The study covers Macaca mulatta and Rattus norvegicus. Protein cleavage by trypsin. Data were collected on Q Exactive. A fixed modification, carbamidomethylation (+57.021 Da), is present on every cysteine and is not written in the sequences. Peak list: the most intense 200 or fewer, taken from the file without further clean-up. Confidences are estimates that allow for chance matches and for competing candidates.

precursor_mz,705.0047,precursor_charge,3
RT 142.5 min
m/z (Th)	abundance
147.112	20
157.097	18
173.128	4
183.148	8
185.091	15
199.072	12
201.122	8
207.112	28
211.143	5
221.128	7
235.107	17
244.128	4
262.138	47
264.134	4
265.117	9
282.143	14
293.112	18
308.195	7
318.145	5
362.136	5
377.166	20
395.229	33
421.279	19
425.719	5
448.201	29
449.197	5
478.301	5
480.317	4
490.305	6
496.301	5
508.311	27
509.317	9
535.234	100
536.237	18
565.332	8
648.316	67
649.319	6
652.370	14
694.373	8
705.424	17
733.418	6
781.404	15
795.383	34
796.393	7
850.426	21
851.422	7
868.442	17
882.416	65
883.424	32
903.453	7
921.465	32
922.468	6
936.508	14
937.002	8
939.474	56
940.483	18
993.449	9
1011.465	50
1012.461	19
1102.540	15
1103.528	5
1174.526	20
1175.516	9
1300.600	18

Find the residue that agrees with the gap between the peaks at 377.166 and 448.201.
It works out to 71.035, which fits alanine (A) (residue mass 71.037).

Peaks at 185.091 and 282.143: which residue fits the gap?
A difference of 97.052 is observed; it matches proline (P), residue mass 97.053.

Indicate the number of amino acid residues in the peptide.
20 residues.

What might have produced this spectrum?
* SPPLIGSESAYESFLSADDK 0.95

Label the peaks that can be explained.
y1 147.112 | a2 157.097 | int. LS-CO 173.128 | int. PL-CO 183.148 | b2 185.091 | int. LS 201.122 | int. AY-CO 207.112 | int. PL 211.143 | int. AY 235.107 | y2-H2O 244.128 | y2 262.138 | b3-H2O 264.134 | int. YE-CO 265.117 | b3 282.143 | int. YE 293.112 | int. PPL 308.195 | y3 377.166 | b4 395.229 | int. PPLI 421.279 | y4 448.201 | int. PPLIG 478.301 | a5 480.317 | b5-H2O 490.305 | b5 508.311 | b5 M+1 509.317 | y5 535.234 | y5 M+1 536.237 | b6 565.332 | y6 648.316 | y6 M+1 649.319 | b7 652.370 | b8 781.404 | y7 795.383 | y7 M+1 796.393 | b9-H2O 850.426 | b9-H2O M+1 851.422 | b9 868.442 | y8 882.416 | y8 M+1 883.424 | b10-H2O 921.465 | b10-H2O M+1 922.468 | b10 939.474 | b10 M+1 940.483 | y9-H2O 993.449 | y9 1011.465 | y9 M+1 1012.461 | b11 1102.540 | y10 1174.526 | b13-H2O 1300.600

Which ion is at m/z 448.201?
That peak, m/z 448.201, is y4: the last 4 residues (ADDK), charge 1+.

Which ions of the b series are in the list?
b2, b3, b4, b5, b6, b7, b8, b9, b10 and b11.

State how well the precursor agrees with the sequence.
Calculation gives m/z 705.0039, hence an error of +1.1 ppm.

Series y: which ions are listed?
y1, y2, y3, y4, y5, y6, y7, y8, y9 and y10.